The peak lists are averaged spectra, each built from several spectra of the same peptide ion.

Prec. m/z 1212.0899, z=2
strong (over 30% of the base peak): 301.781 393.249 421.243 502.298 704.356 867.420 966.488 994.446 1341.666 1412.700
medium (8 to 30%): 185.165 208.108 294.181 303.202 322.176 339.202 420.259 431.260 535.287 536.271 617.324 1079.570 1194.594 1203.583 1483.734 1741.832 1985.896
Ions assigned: 303.20 -> y3 | 431.26 -> y4 | 502.30 -> y5 | 617.32 -> y6 | 704.36 -> y7 | 867.42 -> y8 | 966.49 -> y9 | 1079.57 -> y10 | 1194.59 -> y11 | 1341.67 -> y12 | 1412.70 -> y13 | 1483.73 -> y14 | 1741.83 -> y17 | 1985.90 -> y19 | 339.20 -> b3 | 208.11 -> b2-H2O | 322.18 -> b3-NH3 | 420.26 -> b4-H2O | 421.24 -> b4-NH3 | 535.29 -> b5-H2O | 536.27 -> b5-NH3 | 994.45 -> b10-NH3 | 1203.58 -> parent-NH3²⁺
Candidates, best first:
#1 QPIVDEGSNAAFDIVYSDAQGVK (almost certain, 99%)
Chemical formula: C106H163N27O38
Calculated mass: 2422.1652 Da
Intensity explained: 77%
Backbone bonds with an ion: 15 of 22
From protein: Alpha-2-macroglobulin (yfhM, P76578)
Protein's organism: Escherichia coli
Residues the ladder does not order: Q1-I3, D5-E6, G7-N9, G21-K23

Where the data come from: Organism(s): Escherichia coli. Frag. method: HCD.